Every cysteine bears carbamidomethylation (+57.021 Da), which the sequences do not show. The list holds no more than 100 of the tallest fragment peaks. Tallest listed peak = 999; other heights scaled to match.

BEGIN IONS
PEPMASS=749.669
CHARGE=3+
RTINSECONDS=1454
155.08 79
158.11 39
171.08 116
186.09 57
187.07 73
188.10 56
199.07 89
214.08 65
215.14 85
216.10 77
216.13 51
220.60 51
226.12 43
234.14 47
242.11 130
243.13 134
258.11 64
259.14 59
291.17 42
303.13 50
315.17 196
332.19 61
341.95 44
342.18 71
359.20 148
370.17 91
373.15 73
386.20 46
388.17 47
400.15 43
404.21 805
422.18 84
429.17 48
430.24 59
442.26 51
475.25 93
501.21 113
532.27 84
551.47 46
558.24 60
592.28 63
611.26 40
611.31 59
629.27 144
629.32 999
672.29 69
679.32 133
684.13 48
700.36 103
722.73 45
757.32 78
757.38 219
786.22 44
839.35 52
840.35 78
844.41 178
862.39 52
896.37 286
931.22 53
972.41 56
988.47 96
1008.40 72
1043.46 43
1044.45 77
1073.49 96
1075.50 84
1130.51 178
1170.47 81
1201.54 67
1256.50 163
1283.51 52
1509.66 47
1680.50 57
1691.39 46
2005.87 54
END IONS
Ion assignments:
  234.14 y2 +SK
  291.17 y3 +G
  404.21 y4 +P(ox)
  475.25 y5 +A
  532.27 y6 +G
  629.32 y7 +P
  315.17 y7++
  700.36 y8 +A
  757.38 y9 +G
  844.41 y10 +S
  988.47 y12 +GS
  1075.50 y13 +S
  2005.87 y24
  242.11 b3 +GAP(ox)
  370.17 b5 +GA
  501.21 b6 +M
  558.24 b7 +G
  629.27 b8 +A
  757.32 b9 +Q
  1043.46 b13
  216.13 y2-H2O
  386.20 y4-H2O
  611.31 y7-H2O
  342.18 y8-NH3++
  611.26 b8-H2O
  155.08 internal PG
  171.08 internal P(ox)G
  186.09 internal QG
  187.07 internal GE
  216.10 internal SGA
  226.12 internal GAP
  258.11 internal P(ox)GS
  303.13 internal SSGA
  373.15 internal P(ox)GAM
  388.17 internal MGAQ
Top hit: GAP(ox)GAMGAQGATGESGSSGAPGAP(ox)GSK [more likely than not]
Neutral mass: 2245.985 Da

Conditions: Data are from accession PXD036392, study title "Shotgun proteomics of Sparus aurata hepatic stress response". Origin (species): Sparus aurata. Conditions of this sample: material: liver; trial: net handling; time: 45 days. Proteolysis: trypsin. The instrument was Q Exactive.